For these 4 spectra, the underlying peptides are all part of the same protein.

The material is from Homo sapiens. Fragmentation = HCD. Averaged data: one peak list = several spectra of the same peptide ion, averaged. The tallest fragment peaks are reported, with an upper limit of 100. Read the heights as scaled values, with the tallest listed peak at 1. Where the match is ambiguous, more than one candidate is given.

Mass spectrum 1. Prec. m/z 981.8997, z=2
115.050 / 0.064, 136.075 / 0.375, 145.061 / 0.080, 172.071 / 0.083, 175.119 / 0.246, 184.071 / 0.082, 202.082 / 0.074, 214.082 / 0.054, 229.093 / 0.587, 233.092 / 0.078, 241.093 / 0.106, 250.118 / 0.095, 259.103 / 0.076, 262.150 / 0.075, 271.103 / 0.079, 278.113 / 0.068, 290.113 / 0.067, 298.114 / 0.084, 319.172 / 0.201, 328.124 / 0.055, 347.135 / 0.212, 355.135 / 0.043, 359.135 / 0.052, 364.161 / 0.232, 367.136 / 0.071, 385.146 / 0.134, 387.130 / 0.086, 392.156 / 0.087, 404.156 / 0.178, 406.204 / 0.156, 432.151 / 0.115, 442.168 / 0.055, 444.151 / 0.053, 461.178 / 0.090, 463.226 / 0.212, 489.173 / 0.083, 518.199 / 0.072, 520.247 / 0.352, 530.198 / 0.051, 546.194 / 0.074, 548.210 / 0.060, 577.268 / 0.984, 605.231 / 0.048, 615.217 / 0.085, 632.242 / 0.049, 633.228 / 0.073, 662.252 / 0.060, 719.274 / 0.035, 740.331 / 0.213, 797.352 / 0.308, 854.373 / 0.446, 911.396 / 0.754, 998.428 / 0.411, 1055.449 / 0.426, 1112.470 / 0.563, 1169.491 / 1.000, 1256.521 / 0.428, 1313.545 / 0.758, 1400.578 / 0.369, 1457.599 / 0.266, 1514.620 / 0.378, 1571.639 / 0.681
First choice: GGNYGGGSGSGGGSGGGYGGGSGSR
How sure: almost certain, 99%
Fragment matches:
- b2, 115.05
- immonium Y, 136.08
- int. GS, 145.06
- int. GN, 172.07
- y1, 175.12
- int. GGS-H2O, 184.07
- int. GGS, 202.08
- b3, 229.09
- int. NY-CO, 250.12
- int. GGGS, 259.10
- y2, 262.15
- int. NY, 278.11
- y3, 319.17
- a4, 364.16
- b4, 392.16
- y4, 406.20
- b5-NH3, 432.15
- y5, 463.23
- b6-NH3, 489.17
- y6, 520.25
- b7-NH3, 546.19
- y7, 577.27
- b8-H2O, 632.24
- b8-NH3, 633.23
- y8, 740.33
- y9, 797.35
- y10, 854.37
- y11, 911.40
- y12, 998.43
- y13, 1055.45
- y14, 1112.47
- y15, 1169.49
- y16, 1256.52
- y17, 1313.55
- y18, 1400.58
- y19, 1457.60
- y20, 1514.62
- y21, 1571.64

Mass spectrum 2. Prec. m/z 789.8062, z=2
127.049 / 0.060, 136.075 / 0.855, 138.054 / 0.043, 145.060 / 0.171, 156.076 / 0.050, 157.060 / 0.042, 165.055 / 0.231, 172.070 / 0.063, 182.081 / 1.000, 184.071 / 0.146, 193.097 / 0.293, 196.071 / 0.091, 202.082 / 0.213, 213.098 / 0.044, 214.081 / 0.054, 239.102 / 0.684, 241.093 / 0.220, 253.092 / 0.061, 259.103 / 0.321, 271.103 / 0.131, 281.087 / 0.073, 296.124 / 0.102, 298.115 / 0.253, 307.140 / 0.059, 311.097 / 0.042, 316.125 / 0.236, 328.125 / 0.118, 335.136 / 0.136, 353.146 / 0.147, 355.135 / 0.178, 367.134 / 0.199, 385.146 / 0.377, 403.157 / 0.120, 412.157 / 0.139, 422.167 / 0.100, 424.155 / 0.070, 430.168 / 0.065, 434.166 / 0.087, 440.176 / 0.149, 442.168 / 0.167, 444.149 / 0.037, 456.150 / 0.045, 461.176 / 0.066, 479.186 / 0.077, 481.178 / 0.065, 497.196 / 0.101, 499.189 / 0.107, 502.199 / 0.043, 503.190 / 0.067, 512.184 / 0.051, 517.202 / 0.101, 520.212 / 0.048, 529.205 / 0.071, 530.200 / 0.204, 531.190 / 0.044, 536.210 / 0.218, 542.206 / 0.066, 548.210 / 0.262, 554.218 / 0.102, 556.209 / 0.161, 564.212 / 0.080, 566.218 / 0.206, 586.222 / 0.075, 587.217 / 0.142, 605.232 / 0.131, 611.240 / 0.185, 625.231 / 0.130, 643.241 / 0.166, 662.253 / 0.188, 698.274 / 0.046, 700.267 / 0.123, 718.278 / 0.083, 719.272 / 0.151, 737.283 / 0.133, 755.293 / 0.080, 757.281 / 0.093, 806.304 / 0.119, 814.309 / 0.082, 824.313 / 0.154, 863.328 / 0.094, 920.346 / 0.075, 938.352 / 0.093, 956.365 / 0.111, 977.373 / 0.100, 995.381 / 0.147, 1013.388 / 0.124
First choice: GGSGGSYGGGSGSGGGSGGGY
How sure: almost certain, 99%
Fragment matches:
- int. GS-H2O, 127.05
- immonium Y, 136.08
- int. GS, 145.06
- int. GGG, 172.07
- y1, 182.08
- b3-H2O, 184.07
- b3, 202.08
- y2, 239.10
- b4-H2O, 241.09
- b4, 259.10
- y3, 296.12
- b5-H2O, 298.12
- b5, 316.13
- y4-H2O, 335.14
- y4, 353.15
- b6-H2O, 385.15
- b6, 403.16
- y5-H2O, 422.17
- y5, 440.18
- y6-H2O, 479.19
- y6, 497.20
- y7-H2O, 536.21
- b7-H2O, 548.21
- y7, 554.22
- b7, 566.22
- b8-H2O, 605.23
- y8, 611.24
- b9-H2O, 662.25
- y9, 698.27
- b10-H2O, 719.27
- b10, 737.28
- y10, 755.29
- b11-H2O, 806.30
- b11, 824.31
- b12-H2O, 863.33
- y13-H2O, 938.35
- y13, 956.37
- y14-H2O, 995.38
- y14, 1013.39

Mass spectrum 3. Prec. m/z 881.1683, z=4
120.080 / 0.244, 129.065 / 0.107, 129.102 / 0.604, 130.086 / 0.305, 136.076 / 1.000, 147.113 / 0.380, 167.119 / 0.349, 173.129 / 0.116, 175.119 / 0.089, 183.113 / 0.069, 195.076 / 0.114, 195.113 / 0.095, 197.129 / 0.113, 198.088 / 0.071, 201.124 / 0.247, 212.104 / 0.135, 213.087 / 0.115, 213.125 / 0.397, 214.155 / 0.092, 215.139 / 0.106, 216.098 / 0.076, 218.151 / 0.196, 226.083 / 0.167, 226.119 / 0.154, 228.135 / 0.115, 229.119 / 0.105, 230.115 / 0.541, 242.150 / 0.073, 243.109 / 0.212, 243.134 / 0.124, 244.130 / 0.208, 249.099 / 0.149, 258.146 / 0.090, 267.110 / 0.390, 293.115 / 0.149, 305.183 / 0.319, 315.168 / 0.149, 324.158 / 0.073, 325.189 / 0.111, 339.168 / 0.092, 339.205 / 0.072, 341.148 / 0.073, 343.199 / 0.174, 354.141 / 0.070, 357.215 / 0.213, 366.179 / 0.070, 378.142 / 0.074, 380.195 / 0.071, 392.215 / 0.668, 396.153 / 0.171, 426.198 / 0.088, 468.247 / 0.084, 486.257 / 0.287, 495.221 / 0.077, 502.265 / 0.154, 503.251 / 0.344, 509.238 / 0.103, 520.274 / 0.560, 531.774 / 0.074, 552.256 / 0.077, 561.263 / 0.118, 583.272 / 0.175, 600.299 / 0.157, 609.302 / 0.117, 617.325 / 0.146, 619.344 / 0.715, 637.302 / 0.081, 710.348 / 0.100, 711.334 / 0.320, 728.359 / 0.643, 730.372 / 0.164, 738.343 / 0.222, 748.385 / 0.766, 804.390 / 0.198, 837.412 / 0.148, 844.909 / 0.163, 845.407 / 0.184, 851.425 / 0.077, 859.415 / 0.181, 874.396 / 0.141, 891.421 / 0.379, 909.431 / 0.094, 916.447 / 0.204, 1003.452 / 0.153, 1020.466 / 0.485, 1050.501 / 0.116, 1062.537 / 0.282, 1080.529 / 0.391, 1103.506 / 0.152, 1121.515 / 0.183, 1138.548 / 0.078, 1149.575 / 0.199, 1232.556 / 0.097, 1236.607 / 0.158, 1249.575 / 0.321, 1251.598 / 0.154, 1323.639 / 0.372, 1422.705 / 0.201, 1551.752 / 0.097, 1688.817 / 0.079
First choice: KDIENQYETQITQIEHEVSSSGQEVQSSAKE
How sure: almost certain, 99%
Fragment matches:
- immonium Y, 136.08
- int. IT-H2O, 197.13
- int. QS-H2O, 198.09
- int. DI-CO, 201.12
- int. TQ-H2O, 212.10
- int. QI-CO, 214.16
- int. IT, 215.14
- int. QS, 216.10
- b2-H2O, 226.12
- int. VQ, 228.14
- int. DI, 229.12
- int. TQ, 230.12
- int. QI, 242.15
- int. NQ, 243.11
- int. IE, 243.13
- b2, 244.13
- int. EH-H2O, 249.10
- y2-H2O, 258.15
- int. EH, 267.11
- int. YE, 293.12
- int. VQS, 315.17
- int. TQI-H2O, 325.19
- b3-H2O, 339.21
- int. TQI, 343.20
- b3, 357.22
- y7-NH3^2+, 366.18
- int. EHE-H2O, 378.14
- int. IEH, 380.20
- int. EHE, 396.15
- b4-H2O, 468.25
- b4, 486.26
- int. EHEV, 495.22
- y9^2+, 503.25
- int. IEHE, 509.24
- y10^2+, 531.77
- b9-H2O^2+, 552.26
- b9^2+, 561.26
- b5-NH3, 583.27
- b5, 600.30
- b6-H2O, 710.35
- b6-NH3, 711.33
- b6, 728.36
- y7-H2O, 730.37
- y7, 748.39
- y16^2+, 844.91
- y16^2+ isotope, 845.41
- y8-H2O, 859.42
- b7-NH3, 874.40
- b7, 891.42
- y17^2+, 909.43
- b8-NH3, 1003.45
- b8, 1020.47
- b17^2+, 1050.50
- y10, 1062.54
- y20^2+, 1080.53
- b9-H2O, 1103.51
- b9, 1121.52
- y11, 1149.58
- b10-NH3, 1232.56
- y12, 1236.61
- b10, 1249.58
- y23^2+, 1251.60
- y13, 1323.64
- y14, 1422.71
- y15, 1551.75
- y16, 1688.82

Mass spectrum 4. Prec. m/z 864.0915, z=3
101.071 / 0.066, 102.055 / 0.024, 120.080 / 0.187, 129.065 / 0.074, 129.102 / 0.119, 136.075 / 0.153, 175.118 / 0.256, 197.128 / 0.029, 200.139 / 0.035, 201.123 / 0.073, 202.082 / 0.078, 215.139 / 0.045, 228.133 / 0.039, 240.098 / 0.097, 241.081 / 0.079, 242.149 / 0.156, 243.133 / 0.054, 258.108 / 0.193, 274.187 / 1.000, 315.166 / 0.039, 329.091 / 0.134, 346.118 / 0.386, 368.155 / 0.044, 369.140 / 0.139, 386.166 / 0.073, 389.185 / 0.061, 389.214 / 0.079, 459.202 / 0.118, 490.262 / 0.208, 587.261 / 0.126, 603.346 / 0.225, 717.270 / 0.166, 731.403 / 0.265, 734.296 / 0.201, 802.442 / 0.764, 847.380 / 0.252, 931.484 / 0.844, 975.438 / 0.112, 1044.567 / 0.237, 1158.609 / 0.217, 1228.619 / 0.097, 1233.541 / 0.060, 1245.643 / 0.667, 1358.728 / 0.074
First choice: C[Carbamidomethyl]GQLQM[Oxidation]IQEQISNLEAQITDVR
How sure: almost certain, 99%
Fragment matches:
- immonium Q, 101.07
- immonium E, 102.06
- y1, 175.12
- int. IT-H2O, 197.13
- int. NL-CO, 200.14
- int. IS, 201.12
- int. SN, 202.08
- int. IT, 215.14
- int. NL, 228.13
- int. QE-H2O, 240.10
- int. QL, 242.15
- int. LE, 243.13
- int. QE, 258.11
- y2, 274.19
- int. ISN, 315.17
- b3-NH3, 329.09
- b3, 346.12
- int. QEQ-H2O, 368.16
- int. QEQ, 386.17
- int. LQM[Oxidation], 389.19
- y3, 389.21
- b4, 459.20
- y4, 490.26
- b5, 587.26
- y5, 603.35
- b6-NH3, 717.27
- y6, 731.40
- b6, 734.30
- y7, 802.44
- b7, 847.38
- y8, 931.48
- b8, 975.44
- y9, 1044.57
- y10, 1158.61
- y11-NH3, 1228.62
- y11, 1245.64
- y12, 1358.73

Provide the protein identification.
Keratin, type I cytoskeletal 9 (KRT9, P35527).

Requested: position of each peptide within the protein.
KDIENQYETQITQIEHEVSSSGQEVQSSAKE (339-369), CGQLQMIQEQISNLEAQITDVR (406-427), GGSGGSYGGGSGSGGGSGGGY (514-534), GGNYGGGSGSGGGSGGGYGGGSGSR (555-579).

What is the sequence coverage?
Residues covered: 99; residues in the protein: 623; coverage: 16%.